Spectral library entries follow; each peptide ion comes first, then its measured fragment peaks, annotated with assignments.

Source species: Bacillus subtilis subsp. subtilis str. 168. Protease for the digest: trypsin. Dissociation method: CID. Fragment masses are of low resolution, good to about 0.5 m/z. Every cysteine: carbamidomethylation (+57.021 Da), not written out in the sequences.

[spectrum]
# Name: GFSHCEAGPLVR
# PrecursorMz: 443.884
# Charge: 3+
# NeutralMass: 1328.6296
|m/z|RA|ion|
|---|---|---|
|177.18|1278|a2|
|185.10|1185||
|205.15|476|b2|
|213.06|1121||
|219.17|2308||
|220.14|1014||
|235.20|590||
|242.67|3950|y4^2+|
|247.14|1559||
|248.12|1115||
|260.16|511||
|263.00|718||
|264.16|605||
|271.15|1729||
|274.23|949|y2|
|322.22|430||
|359.55|571||
|360.23|915||
|361.51|1233||
|379.43|531||
|381.22|1517||
|386.20|2612|b7-H2O^2+|
|387.34|2019|y3|
|395.18|3269|b7^2+|
|400.62|695||
|409.70|1796||
|414.60|1870||
|417.12|553||
|421.13|835||
|423.82|3010|b8^2+|
|426.01|1807||
|427.16|1187||
|431.92|544||
|434.51|3977||
|435.41|523||
|437.92|652||
|459.37|878||
|460.31|748||
|484.37|4636|y4|
|491.34|549||
|514.51|518||
|519.70|497||
|528.91|652|b10^2+|
|541.42|5879|y5|
|554.52|1035|y10-H2O^2+|
|555.37|429||
|557.96|1079||
|563.36|10000|y10^2+|
|582.92|455||
|612.62|1083||
|613.51|547||
|622.40|1130||
|623.44|2150||
|638.40|3552||
|639.38|7729||
|640.40|1622||
|642.30|665||
|658.50|771||
|659.45|1026||
|673.40|4211||
|674.45|1600||
|718.31|940|b6|
|789.34|1495|b7|
|846.38|1884|b8|
Confidence: secure, 99%

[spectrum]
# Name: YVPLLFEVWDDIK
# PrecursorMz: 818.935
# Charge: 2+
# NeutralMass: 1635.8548
|m/z|RA|ion|
|---|---|---|
|375.23|110||
|487.36|121||
|490.30|192|y4|
|586.44|412|b5|
|675.83|955||
|676.50|670|y5|
|687.96|10000|y11^2+|
|689.11|139||
|699.59|129||
|732.60|141||
|733.51|281|b6|
|737.71|100||
|752.87|144||
|757.89|171||
|775.57|262|y6|
|800.67|157||
|862.62|169|b7|
|904.55|505|y7|
|957.67|182||
|961.54|311|b8|
|1000.47|122||
|1051.61|1329|y8|
|1082.70|120||
|1107.27|543||
|1115.73|150||
|1147.61|367||
|1164.73|654|y9|
|1262.54|125||
|1350.87|277||
|1351.88|125||
|1374.82|1519|y11|
|1490.86|206|b12|
Confidence: secure, 99%